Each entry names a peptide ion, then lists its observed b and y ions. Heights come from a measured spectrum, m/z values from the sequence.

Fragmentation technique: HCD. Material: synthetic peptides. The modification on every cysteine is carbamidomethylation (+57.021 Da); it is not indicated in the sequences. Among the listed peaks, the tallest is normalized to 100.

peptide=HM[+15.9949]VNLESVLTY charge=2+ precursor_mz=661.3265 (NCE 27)
182.08=37[y1]  283.13=100[y2]  285.10=6[b2]  370.67=4[b6^2]  384.17=2[b3]  396.21=10[y3]  414.19=8[b7^2]  463.72=7[b8^2]
498.21=2[b4]  520.27=3[b9^2]  570.79=10[b10^2]  611.30=6[b5]  740.34=9[b6]  827.37=12[b7]  926.44=24[b8]  1039.52=13[b9]

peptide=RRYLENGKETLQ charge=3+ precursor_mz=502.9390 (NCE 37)
147.08=100[y1]  157.11=3[b2^2]  260.16=14[y2]  313.21=2[b2]  359.70=11[b5^2]  416.72=11[b6^2]  509.28=91[b8^2]  573.80=63[b9^2]
589.36=2[b4]  597.80=2[y10^2]  624.33=35[b10^2]  675.37=2[y6]  680.87=29[b11^2]  718.40=5[b5]  832.44=2[b6]  889.46=13[b7]

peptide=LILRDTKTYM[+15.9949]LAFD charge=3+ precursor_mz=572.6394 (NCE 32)
134.04=100[y1]  227.18=27[b2]  281.11=88[y2]  496.36=7[b4]  552.82=3[b9^2]  611.39=14[b5]  626.34=33[b10^2]  682.88=30[b11^2]
712.44=18[b6]  718.40=18[b12^2]  745.37=4[y12^2]  791.94=4[b13^2]  840.53=8[b7]  941.58=4[b8]  1104.64=3[b9]

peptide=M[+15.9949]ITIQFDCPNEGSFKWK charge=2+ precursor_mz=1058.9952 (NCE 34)
147.11=6[y1]  261.13=100[b2]  333.19=31[y2]  362.17=66[b3]  461.29=15[y3]  475.26=9[b4]  608.36=10[y4]  626.79=5[y10^2]
695.39=10[y5]  752.41=29[y6]  881.45=9[y7]  1092.55=47[y9]  1252.58=36[y10]  1367.60=26[y11]  1514.67=28[y12]  1642.73=13[y13]
1755.82=6[y14]  1856.86=6[y15]

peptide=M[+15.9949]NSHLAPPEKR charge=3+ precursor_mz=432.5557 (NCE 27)
175.12=6[y1]  243.59=1[b4^2]  262.09=4[b2]  265.16=5[y4^2]  300.13=20[b5^2]  303.21=15[y2]  313.68=100[y5^2]  335.65=16[b6^2]
349.12=2[b3]  349.20=8[y6^2]  384.18=3[b7^2]  405.75=2[y7^2]  432.26=22[y3]  474.27=8[y8^2]  486.18=19[b4]  517.79=11[y9^2]
529.31=63[y4]  574.81=10[y10^2]  599.26=13[b5]  626.36=69[y5]  670.30=33[b6]  697.40=10[y6]  810.48=3[y7]

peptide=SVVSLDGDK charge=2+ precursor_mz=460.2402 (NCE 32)
147.11=6[y1]  187.11=58[b2]  262.14=5[y2]  286.18=3[b3]  319.16=32[y3]  367.19=2[y7^2]  434.19=21[y4]  547.27=19[y5]
634.30=68[y6]  733.37=100[y7]

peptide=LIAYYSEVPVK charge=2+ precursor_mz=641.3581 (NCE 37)
147.11=21[y1]  227.18=52[b2]  246.18=8[y2]  298.21=14[b3]  343.23=100[y3]  442.30=15[y4]  571.34=3[y5]  658.38=13[y6]
821.44=14[y7]  984.50=7[y8]  1055.54=14[y9]